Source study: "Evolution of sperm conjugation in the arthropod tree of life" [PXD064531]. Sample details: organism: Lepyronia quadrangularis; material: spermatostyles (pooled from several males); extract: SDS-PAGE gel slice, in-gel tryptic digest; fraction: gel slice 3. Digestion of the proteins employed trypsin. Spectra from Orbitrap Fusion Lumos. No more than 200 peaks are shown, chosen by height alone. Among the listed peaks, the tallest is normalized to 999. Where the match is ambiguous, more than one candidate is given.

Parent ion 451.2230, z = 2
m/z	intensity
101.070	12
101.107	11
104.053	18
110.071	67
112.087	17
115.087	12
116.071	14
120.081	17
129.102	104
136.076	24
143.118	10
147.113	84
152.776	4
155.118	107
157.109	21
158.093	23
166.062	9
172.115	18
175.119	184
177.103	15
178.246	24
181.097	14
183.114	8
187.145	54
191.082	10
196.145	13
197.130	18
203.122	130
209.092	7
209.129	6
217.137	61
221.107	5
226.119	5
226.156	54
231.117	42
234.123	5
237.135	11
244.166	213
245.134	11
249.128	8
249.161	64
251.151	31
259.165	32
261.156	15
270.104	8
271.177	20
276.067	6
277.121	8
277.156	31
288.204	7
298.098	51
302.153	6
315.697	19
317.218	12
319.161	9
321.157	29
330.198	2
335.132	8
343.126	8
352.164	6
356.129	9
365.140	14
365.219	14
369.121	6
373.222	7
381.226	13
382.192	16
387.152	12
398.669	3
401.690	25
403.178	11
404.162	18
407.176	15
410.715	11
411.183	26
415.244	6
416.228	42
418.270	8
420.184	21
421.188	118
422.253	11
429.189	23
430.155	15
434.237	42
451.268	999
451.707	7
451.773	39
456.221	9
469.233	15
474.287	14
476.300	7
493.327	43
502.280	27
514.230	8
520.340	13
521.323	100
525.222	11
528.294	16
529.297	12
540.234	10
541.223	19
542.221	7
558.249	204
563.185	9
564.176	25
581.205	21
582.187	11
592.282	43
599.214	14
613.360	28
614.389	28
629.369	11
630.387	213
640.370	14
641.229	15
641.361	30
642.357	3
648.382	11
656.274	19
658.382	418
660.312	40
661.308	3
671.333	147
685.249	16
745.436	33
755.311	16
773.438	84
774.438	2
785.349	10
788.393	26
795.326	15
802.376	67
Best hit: VMIHC(+57.02)NK (confidence 99%)
Formula: C37H64N12O10S2
Calculated monoisotopic mass: 900.4310 Da
Intensity explained: 22%
Backbone bonds with an ion: 6 of 6
Protein match: Sorbitol dehydrogenase (g.20184, A0A1B6FHW6)
Neutral mass: 900.431 Da
Fragment ions: 101.107 immonium K, 104.053 immonium M, 110.071 immonium H, 129.102 y(1)-H2O, 147.113 y(1), 203.122 a(2), 231.117 b(2), 261.156 y(2), 382.192 int. MIH, 401.690 y(6)++, 403.178 y(3)-H2O, 404.162 y(3)-NH3, 411.183 int. IHC(+57.02), 421.188 y(3), 540.234 y(4)-H2O, 541.223 y(4)-NH3, 542.221 int. MIHC(+57.02), 558.249 y(4), 671.333 y(5), 785.349 y(6)-NH3, 802.376 y(6)